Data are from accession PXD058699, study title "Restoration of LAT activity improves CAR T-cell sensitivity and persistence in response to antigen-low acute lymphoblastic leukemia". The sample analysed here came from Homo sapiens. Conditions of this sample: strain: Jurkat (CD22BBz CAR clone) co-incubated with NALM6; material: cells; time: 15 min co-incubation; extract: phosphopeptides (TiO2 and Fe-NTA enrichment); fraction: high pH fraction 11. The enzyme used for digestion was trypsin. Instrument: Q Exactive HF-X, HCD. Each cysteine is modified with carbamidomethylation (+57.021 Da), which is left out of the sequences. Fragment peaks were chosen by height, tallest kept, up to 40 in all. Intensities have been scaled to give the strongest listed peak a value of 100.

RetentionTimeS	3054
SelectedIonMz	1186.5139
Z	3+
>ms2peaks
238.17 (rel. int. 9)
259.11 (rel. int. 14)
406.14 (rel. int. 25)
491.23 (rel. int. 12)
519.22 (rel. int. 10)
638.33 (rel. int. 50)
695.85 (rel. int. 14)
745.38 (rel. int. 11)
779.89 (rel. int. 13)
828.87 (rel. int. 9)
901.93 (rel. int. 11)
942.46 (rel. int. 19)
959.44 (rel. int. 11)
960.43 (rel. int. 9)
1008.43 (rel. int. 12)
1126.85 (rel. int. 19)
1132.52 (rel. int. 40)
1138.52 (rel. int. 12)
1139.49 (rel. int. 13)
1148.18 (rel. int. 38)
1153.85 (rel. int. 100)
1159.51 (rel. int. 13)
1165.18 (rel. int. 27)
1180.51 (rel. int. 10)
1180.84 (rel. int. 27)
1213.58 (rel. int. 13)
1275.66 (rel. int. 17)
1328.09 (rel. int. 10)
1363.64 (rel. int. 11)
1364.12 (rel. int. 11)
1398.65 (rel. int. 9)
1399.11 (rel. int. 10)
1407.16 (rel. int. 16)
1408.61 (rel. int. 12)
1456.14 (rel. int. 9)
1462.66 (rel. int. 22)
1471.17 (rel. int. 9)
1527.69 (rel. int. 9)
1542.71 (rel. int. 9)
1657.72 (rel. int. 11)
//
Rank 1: SGNM[+15.9949]IQSANDK[+4.0251]NFDDEDS[+79.9663]VDGNR[+6.0201]PSSASSTSSK[+4.0251]
Confidence in the match: 0.99
PTMs: oxidation on M4, a SILAC label on K11, phosphorylation on S18, a heavy SILAC label on R23 and a SILAC label on K33
Chemical formula: C129[13C]6H208[2H]8N43O65PS
Theoretical neutral mass: 3556.5080 Da
Precursor error: +3.3 ppm
Intensity explained: 73%
Bond coverage: 13 of 32
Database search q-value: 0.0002
Protein: CLIP-associating protein 1 (CLASP1, Q7Z460)
Organism: Homo sapiens
Precursor neutral mass: 3556.520 Da
Identified fragments:
- 238.17: y2
- 259.11: b3
- 406.14: b4
- 491.23: a5
- 519.22: b5
- 638.33: y13++
- 695.85: y14++
- 745.38: y15++
- 779.89: y16-H3PO4++
- 828.87: y16++
- 901.93: y18-H3PO4++
- 942.46: y10
- 959.44: y19-H3PO4++
- 1008.43: y19++
- 1139.49: y21++
- 1153.85: parent-H3PO4+++
- 1165.18: parent-CH4SO+++
- 1180.51: parent-H2O+++
- 1180.84: parent-NH3+++
- 1213.58: y23-H3PO4++
- 1275.66: y13
- 1328.09: y25-H3PO4++
- 1363.64: y26-H3PO4++
- 1407.16: y27-H3PO4++
- 1456.14: y27++
- 1471.17: y28-H3PO4++
- 1527.69: y29-H3PO4++
- 1542.71: b14
- 1657.72: b15